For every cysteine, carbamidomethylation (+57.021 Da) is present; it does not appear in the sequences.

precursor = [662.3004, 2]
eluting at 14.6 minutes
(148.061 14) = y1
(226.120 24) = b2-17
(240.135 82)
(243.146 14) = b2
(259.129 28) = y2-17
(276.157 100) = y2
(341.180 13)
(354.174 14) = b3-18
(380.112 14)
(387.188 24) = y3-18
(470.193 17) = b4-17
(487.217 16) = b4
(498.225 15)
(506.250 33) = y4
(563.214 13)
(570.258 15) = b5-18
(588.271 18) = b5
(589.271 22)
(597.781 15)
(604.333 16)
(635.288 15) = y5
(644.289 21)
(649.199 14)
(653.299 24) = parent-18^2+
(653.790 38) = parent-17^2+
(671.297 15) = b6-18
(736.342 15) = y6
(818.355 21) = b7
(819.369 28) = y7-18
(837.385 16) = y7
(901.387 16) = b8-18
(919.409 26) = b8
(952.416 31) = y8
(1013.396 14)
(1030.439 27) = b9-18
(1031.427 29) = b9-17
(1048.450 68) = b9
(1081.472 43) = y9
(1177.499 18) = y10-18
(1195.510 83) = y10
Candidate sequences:
1. KNEDTTETEKE (confidence 99%)
Modifications: none
Calculated mass: 1322.5838 Da
Error: +1.9 ppm
Intensity explained: 78%
Cleavages seen: 10 of 10
Protein match: Prostamide/prostaglandin F synthase (A0A8R2HLT8)
Residues: 196-206
Species: Bombyx mori

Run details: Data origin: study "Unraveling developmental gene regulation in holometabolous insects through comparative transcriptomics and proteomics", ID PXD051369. Sample: Bombyx mori. The digesting enzyme was trypsin. Mass spectrometer Orbitrap Exploris 480, fragmentation HCD.